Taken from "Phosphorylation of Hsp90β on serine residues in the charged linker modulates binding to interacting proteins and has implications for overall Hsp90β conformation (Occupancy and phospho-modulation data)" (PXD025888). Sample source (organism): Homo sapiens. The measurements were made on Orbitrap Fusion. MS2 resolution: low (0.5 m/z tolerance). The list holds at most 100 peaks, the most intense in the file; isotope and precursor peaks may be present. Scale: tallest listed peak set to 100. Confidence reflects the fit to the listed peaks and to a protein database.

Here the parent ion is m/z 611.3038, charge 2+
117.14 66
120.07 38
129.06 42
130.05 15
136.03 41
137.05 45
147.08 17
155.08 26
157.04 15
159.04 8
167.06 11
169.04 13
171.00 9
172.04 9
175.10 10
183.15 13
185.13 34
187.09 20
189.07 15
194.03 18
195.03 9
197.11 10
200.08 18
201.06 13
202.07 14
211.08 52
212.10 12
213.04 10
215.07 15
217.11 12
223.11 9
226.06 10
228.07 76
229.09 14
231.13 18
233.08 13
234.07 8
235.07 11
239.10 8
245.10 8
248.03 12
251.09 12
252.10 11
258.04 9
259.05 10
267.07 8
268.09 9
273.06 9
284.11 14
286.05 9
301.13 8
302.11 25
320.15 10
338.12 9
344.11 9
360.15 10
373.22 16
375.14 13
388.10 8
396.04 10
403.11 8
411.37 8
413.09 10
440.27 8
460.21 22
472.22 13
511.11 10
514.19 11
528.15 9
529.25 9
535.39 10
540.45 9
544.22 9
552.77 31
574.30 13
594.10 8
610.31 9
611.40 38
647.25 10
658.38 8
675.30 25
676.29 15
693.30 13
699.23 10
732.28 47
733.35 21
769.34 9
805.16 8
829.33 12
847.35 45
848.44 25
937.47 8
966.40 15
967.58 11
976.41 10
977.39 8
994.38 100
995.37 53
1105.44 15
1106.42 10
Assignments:
| m/z | ion |
|---|---|
| 994.38 | y9 |
| 228.07 | b2 |
| 995.37 | y9 13C |
| 211.08 | b2-NH3 |
| 732.28 | y7 |
| 137.05 | y1-H2O |
| 847.35 | y8 |
| 120.07 | imm. F |
| 155.08 | y1 |
| 302.11 | y2 |
| 848.44 | y8 13C |
| 675.30 | y6 |
| 460.21 | y4 |
| 733.35 | y7 13C |
| 200.08 | a2 |
| 373.22 | y3 |
| 1105.44 | y10-NH3 |
| 284.11 | y2-H2O |
| 472.22 | b4-H2O |
| 375.14 | b3 |
| 574.30 | y5 |
| 829.33 | y8-H2O |
| 1106.42 | y10-NH3 13C |
| 976.41 | y9-H2O |
| 338.12 | y6(2+) |
Possible identities:
1. VQFDGTNSAFK[+8.0142] | near certain
Calculated monoisotopic mass: 1220.5917 Da | Mass error: +1.1 ppm | Explained intensity: 43% | Bonds covered: 9 of 10 | Protein: Cytoskeleton-associated protein 2 (CKAP2, Q8WWK9) | Neutral mass: 1220.593 Da | Order not shown by the fragments: V1-Q2